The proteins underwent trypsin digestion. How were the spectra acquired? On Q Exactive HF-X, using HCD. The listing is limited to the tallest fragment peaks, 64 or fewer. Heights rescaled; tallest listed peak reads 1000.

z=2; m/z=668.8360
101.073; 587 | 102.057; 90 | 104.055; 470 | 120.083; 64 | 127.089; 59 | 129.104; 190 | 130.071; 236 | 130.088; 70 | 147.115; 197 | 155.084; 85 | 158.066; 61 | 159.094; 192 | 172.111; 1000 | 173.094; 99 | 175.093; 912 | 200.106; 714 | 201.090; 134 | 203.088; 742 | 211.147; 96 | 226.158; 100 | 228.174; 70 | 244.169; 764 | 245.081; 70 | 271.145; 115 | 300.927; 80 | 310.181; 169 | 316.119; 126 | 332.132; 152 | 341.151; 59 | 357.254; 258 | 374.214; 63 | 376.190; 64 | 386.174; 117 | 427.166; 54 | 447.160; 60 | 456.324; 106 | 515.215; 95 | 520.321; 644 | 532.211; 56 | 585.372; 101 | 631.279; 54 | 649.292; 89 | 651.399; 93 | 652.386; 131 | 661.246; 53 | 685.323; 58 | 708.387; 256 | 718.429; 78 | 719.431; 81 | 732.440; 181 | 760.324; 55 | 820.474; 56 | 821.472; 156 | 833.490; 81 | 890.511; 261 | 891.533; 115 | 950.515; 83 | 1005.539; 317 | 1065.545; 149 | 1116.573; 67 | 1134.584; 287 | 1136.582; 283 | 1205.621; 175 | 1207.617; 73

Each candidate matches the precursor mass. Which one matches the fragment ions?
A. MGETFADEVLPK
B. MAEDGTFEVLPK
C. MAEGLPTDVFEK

B: MAEDGTFEVLPK. b and y ions with a match: 6 for A, 14 for B and 6 for C.

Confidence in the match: confident, 99%
Annotated peaks: a2 at 175.09, y2 at 244.17, b2 at 203.09, M immonium at 104.06, y9 at 1005.54, y10 at 1134.58, y8 at 890.51, y3 at 357.25, y1 at 147.12, y1-H2O at 129.10, y6 at 732.44, y11 at 1205.62, b3 at 332.13, int AE at 201.09, int AED at 316.12, y4 at 456.32, y5 at 585.37, y2-H2O at 226.16, int AE-CO at 173.09, int LP at 211.15, E immonium at 102.06, y7 at 833.49, y1-NH3 at 130.09, int ED at 245.08, y10-H2O at 1116.57, int FEV at 376.19, F immonium at 120.08, b4 at 447.16